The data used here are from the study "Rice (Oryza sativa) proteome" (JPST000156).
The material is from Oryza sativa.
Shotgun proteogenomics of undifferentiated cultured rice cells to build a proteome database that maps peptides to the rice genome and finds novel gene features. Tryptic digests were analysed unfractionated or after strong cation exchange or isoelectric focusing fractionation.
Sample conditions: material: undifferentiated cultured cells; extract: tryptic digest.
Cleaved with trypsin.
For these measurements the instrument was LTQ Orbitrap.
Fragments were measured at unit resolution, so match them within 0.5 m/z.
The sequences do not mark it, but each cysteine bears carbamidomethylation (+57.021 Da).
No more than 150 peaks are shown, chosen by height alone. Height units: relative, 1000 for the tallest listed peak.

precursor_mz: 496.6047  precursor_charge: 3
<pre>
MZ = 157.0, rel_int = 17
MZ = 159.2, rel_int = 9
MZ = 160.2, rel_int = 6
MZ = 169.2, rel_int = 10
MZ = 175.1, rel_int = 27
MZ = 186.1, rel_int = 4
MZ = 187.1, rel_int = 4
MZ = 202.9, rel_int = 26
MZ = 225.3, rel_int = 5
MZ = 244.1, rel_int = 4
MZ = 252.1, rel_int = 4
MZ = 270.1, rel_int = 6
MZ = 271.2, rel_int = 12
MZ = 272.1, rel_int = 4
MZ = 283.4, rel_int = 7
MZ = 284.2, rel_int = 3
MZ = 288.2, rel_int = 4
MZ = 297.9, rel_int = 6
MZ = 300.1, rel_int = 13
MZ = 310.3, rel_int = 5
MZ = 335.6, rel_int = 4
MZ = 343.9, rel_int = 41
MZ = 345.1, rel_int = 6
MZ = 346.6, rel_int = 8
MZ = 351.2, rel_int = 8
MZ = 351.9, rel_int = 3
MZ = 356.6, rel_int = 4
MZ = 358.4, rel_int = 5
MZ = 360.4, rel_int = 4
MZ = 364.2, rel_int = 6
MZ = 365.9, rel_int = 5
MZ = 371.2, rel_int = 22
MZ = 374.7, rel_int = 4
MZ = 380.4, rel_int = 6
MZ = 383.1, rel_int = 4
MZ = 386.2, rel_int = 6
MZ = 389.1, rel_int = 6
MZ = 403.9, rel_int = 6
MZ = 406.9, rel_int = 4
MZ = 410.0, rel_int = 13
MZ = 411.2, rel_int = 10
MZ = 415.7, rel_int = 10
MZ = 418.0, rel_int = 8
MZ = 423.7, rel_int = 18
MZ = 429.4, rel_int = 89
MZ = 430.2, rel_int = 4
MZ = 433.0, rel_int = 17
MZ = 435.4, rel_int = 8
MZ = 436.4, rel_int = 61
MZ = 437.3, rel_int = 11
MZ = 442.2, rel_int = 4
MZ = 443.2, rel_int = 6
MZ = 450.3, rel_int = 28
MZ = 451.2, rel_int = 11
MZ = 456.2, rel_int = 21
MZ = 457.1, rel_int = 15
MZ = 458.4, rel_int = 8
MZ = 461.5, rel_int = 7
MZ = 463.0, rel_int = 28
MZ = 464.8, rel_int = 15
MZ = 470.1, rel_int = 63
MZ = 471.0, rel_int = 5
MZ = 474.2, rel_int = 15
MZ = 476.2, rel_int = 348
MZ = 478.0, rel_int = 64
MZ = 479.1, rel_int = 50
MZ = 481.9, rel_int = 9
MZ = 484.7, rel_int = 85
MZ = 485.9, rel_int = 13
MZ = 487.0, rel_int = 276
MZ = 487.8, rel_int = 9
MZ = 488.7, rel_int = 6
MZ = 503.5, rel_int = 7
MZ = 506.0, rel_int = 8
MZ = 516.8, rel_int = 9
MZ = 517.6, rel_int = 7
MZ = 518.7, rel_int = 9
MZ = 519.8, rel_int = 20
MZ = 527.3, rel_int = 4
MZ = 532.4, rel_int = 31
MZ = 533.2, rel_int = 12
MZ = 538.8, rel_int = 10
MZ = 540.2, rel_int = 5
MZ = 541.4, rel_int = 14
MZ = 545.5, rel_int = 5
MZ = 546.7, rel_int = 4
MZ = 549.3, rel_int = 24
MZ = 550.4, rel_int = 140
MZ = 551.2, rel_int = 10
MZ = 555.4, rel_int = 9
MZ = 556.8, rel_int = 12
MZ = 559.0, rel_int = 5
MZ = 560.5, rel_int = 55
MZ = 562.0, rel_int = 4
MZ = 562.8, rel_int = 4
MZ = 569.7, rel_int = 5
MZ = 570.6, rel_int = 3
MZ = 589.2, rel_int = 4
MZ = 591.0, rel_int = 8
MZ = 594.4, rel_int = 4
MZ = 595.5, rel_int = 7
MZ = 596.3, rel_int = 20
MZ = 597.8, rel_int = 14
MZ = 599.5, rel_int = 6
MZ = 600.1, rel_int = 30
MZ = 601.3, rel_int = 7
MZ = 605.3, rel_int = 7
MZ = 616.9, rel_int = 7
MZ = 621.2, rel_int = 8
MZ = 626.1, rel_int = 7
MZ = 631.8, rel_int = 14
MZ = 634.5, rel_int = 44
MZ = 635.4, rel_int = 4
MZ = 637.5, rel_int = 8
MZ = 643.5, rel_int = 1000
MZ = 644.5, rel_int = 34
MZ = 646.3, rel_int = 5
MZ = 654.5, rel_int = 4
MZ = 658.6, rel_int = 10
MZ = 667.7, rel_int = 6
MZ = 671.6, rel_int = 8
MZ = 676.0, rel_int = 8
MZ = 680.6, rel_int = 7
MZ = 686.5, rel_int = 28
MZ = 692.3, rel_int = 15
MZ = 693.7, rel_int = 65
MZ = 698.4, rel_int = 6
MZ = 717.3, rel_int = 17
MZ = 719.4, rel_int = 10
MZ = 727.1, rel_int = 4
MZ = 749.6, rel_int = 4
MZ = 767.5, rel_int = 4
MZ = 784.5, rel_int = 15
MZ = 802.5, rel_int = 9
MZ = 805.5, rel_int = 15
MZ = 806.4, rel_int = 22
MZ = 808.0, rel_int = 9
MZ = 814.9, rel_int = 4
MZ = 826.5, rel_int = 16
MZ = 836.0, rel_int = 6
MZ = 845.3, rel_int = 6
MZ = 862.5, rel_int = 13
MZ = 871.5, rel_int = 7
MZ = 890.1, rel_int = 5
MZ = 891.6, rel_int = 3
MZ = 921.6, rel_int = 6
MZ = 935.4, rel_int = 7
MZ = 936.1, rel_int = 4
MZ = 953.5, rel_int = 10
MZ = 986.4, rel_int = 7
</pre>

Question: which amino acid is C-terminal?
Lysine, i.e. K.

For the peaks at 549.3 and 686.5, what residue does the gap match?
The two peaks differ by 137.2; this matches histidine (H), residue mass 137.1.

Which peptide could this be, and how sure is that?
TTWLDGKHVVFGK, probability 99%

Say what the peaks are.
175.1 a2, 202.9 b2, 343.9 y6++, 371.2 b3-H2O, 429.4 y11+++, 436.4 y8++, 450.3 y4, 451.2 y4 13C, 463.0 y12+++, 470.1 b8++, 484.7 y9-H2O++, 532.4 y5-NH3, 549.3 y5, 550.4 y10++, 560.5 b10-H2O++, 643.5 y11++, 686.5 y6

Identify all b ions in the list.
b2 and b8.